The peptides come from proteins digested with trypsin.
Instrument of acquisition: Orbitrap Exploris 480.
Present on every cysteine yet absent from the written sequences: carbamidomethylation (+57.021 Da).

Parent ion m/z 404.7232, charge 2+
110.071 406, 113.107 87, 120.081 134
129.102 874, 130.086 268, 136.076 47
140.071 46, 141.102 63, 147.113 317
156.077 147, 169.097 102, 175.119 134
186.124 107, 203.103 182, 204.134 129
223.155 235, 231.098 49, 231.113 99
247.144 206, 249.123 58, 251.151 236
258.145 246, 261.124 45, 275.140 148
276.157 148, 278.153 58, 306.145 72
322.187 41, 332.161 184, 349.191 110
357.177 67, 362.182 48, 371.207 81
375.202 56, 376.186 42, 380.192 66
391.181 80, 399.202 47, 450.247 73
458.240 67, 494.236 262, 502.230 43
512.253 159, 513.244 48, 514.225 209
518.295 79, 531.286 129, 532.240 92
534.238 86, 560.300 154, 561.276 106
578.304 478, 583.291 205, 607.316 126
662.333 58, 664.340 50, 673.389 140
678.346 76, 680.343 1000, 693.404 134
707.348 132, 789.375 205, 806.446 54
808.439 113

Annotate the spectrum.
ion	m/z
y1-H2O	129.102
y1-NH3	130.086
imm. Y	136.076
y1	147.113
y2-NH3	261.124
y2	278.153
int(AYA)	306.145
y3-NH3	332.161
y3	349.191
y4	512.253
int(PAYAM)	534.238
y5	583.291
b6	662.333
y6	680.343
precursor	808.439

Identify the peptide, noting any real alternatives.
KPAYAMK - secure, 99%

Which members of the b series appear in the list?
b6.

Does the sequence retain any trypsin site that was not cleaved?
None present.

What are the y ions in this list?
y1, y2, y3, y4, y5 and y6.